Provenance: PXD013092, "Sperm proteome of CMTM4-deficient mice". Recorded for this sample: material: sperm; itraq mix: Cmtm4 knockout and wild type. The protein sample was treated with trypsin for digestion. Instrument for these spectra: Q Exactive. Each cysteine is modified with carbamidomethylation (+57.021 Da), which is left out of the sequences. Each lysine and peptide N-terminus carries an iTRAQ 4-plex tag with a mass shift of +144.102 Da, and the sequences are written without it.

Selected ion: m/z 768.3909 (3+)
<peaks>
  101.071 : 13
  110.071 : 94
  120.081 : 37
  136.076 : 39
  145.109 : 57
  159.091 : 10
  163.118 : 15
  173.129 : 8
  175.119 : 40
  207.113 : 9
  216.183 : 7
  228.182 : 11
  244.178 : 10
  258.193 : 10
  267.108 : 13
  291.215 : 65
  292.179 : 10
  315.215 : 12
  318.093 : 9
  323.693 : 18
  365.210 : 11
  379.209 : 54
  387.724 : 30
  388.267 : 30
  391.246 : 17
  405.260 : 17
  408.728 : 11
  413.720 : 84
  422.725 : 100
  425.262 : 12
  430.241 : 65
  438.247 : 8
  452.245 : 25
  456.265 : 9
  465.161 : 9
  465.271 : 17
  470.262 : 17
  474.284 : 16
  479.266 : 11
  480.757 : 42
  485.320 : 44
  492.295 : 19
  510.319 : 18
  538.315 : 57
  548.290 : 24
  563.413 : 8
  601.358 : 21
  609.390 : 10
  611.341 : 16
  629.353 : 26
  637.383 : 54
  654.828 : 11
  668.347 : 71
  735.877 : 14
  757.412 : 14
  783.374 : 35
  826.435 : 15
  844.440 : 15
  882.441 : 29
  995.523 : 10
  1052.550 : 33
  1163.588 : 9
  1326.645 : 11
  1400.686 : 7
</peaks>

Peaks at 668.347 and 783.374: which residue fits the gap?
Measured gap 115.027 versus residue mass 115.027: a match to aspartate (D).

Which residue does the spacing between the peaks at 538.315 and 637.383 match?
The gap equals 99.068 and corresponds to valine (V), which has a residue mass of 99.068.

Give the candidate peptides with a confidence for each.
VFFVHEGYQGLVDGGEHIR [99%]

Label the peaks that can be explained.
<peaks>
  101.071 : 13 immonium Q
  110.071 : 94 immonium H
  120.081 : 37 immonium F
  136.076 : 39 immonium Y
  145.109 : 57 intact tag
  159.091 : 10 ?
  163.118 : 15 ?
  173.129 : 8 ?
  175.119 : 40 y1
  207.113 : 9 ?
  216.183 : 7 a1
  228.182 : 11 ?
  244.178 : 10 b1
  258.193 : 10 ?
  267.108 : 13 int HE
  291.215 : 65 ?
  292.179 : 10 ?
  315.215 : 12 ?
  318.093 : 9 ?
  323.693 : 18 ?
  365.210 : 11 ?
  379.209 : 54 ?
  387.724 : 30 b5^2+
  388.267 : 30 ?
  391.246 : 17 b2
  405.260 : 17 ?
  408.728 : 11 ?
  413.720 : 84 ?
  422.725 : 100 ?
  425.262 : 12 y3
  430.241 : 65 ?
  438.247 : 8 ?
  452.245 : 25 b6^2+
  456.265 : 9 ?
  465.161 : 9 ?
  465.271 : 17 ?
  470.262 : 17 ?
  474.284 : 16 ?
  479.266 : 11 ?
  480.757 : 42 b7^2+
  485.320 : 44 ?
  492.295 : 19 ?
  510.319 : 18 a3
  538.315 : 57 b3
  548.290 : 24 ?
  563.413 : 8 ?
  601.358 : 21 ?
  609.390 : 10 a4
  611.341 : 16 ?
  629.353 : 26 ?
  637.383 : 54 b4
  654.828 : 11 b10^2+
  668.347 : 71 y6
  735.877 : 14 ?
  757.412 : 14 ?
  783.374 : 35 y7
  826.435 : 15 ?
  844.440 : 15 ?
  882.441 : 29 y8
  995.523 : 10 y9
  1052.550 : 33 y10
  1163.588 : 9 y11-NH3
  1326.645 : 11 y12-NH3
  1400.686 : 7 y13
</peaks>